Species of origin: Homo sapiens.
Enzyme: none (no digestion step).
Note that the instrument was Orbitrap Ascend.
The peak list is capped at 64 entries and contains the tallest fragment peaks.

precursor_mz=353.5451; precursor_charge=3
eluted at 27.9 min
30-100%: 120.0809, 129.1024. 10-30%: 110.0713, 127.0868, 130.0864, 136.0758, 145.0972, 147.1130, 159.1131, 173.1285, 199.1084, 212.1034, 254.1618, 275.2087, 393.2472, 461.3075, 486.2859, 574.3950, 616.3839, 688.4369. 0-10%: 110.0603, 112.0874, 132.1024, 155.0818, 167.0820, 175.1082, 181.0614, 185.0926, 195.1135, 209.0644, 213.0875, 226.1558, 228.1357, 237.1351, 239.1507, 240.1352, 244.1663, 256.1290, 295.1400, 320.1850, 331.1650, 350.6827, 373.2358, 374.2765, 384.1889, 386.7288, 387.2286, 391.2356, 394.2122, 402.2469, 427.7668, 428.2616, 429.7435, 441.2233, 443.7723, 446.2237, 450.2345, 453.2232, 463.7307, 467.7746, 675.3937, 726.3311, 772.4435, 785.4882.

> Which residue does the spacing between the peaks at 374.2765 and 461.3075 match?
The spacing comes out at 87.0310. That corresponds to serine (S), residue mass 87.0320.

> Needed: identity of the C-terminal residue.
Lysine, symbol K.

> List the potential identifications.
1. ATTPNISVKK: 0.99

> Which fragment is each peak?
y1 147.1130, y2 275.2087, y3 374.2765, y4 461.3075, y5 574.3950, y6 688.4369, y7 785.4882, y7²⁺ 393.2472, y8²⁺ 443.7723, y1-H2O 129.1024, y1-NH3 130.0864, b2-H2O 155.0818, b3-H2O 256.1290, a2 145.0972

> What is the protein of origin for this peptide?
ETS-related transcription factor Elf-1 (ELF1, P32519), residues 189 to 198.